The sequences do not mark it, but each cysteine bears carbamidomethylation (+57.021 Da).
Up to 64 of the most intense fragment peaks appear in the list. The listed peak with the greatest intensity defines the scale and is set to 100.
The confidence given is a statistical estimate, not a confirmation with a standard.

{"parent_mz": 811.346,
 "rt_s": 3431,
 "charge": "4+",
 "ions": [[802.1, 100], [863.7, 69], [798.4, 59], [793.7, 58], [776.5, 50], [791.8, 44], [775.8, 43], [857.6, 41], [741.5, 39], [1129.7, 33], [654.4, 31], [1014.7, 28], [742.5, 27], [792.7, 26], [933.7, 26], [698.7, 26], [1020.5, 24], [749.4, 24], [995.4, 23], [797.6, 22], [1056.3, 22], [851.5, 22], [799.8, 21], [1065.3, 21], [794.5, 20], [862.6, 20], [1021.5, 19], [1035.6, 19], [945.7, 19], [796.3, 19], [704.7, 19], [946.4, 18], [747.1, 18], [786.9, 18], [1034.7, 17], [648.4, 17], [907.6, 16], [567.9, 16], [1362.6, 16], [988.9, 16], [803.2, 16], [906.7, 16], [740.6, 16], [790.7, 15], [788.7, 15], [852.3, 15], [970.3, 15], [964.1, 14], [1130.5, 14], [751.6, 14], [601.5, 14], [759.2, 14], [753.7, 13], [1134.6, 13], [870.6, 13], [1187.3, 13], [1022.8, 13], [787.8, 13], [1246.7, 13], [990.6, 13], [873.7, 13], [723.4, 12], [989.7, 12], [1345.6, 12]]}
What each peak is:
- 654.4: y6
- 741.5: y7
- 751.6: y14++
- 857.6: b7
- 1362.6: b11
- 851.5: y8-H2O
- 1345.6: b11-NH3
Candidate: MTVAHMWFDN[+0.9840]QIHEADTTEDQSGTSFDK [low]; or MTVAHMWFDNQ[+0.9840]IHEADTTEDQSGTSFDK [very low]
The fragments leave the site open.
Measured neutral mass: 3241.355 Da

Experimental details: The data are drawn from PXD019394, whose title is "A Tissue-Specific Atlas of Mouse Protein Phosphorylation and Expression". The analysed material came from Mus musculus. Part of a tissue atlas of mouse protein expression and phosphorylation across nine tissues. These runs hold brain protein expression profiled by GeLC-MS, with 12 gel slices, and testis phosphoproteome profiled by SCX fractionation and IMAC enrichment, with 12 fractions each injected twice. Sample details: run type: fraction series; material: brain; extract: whole proteome, in-gel tryptic digest; fraction: 5. Cleaved with trypsin. Instrument: LTQ Orbitrap; fragmentation: CID. Fragment m/z values are accurate only to about 0.5.